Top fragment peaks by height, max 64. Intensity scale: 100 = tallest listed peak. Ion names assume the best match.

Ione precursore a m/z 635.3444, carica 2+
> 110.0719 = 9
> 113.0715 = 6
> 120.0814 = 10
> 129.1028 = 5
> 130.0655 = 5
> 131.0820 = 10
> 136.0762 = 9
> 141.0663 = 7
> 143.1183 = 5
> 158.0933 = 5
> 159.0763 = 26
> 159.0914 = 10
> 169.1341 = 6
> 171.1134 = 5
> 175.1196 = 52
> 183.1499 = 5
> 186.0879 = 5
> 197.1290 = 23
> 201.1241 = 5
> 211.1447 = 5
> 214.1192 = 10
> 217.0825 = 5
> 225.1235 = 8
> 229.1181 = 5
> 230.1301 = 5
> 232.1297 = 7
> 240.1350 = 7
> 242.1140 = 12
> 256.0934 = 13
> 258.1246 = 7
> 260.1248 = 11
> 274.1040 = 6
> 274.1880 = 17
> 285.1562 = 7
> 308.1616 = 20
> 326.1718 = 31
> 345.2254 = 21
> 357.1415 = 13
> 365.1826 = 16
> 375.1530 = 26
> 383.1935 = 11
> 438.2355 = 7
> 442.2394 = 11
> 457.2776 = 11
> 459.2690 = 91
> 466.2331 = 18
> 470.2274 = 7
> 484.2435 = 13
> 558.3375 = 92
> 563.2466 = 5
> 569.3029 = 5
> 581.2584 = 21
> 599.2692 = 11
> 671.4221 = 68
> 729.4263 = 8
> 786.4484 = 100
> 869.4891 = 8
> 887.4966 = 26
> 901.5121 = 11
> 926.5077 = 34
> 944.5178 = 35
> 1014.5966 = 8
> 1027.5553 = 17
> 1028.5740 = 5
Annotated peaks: 175.1196: y1, 274.1880: y2, 345.2254: y3, 459.2690: y4, 558.3375: y5, 671.4221: y6, 786.4484: y7, 887.4966: y8, 944.5178: y9, 225.1235: b2, 326.1718: b3, 383.1935: b4, 484.2435: b5, 599.2692: b6, 158.0933: y1-NH3, 442.2394: y4-NH3, 869.4891: y8-H2O, 926.5077: y9-H2O, 1027.5553: y10-H2O, 308.1616: b3-H2O, 365.1826: b4-H2O, 466.2331: b5-H2O, 581.2584: b6-H2O, 197.1290: a2, 131.0820: internal-TG-CO, 141.0663: internal-TG-H2O, 143.1183: internal-AV-CO, 159.0763: internal-TG, 171.1134: internal-AV, 186.0879: internal-NA, 201.1241: internal-DL-CO, 214.1192: internal-VN, 217.0825: internal-TD, 229.1181: internal-DL, 242.1140: internal-TGT-H2O, 256.0934: internal-GTD-H2O, 260.1248: internal-TGT, 274.1040: internal-GTD, 285.1562: internal-VNA, 375.1530: internal-TGTD
Possible peptides:
- (pyro)-QITGTDLVNAVR | almost certain, 99%
Chemical formula: C54H92N16O19
Monoisotopic mass: 1268.6725 Da
Bonds covered: 10 of 11
From protein: Transcriptional regulatory protein DevR (DosR) (devR6, A0ABY3ZCD7)
Position in protein: 117-128
Species: Streptomyces rimosus
Neutral mass: 1268.674 Da
Order taken from the database: Q1-I2

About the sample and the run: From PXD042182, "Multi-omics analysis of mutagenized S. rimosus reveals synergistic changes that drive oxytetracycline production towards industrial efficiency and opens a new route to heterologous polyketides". The sample under study is from Streptomyces rimosus subsp. rimosus. Experimental condition: material: cells. Proteins were cut into peptides with trypsin. Instrument used: Q Exactive HF. Fragments with a clear isotope pattern were recalculated as singly charged ions.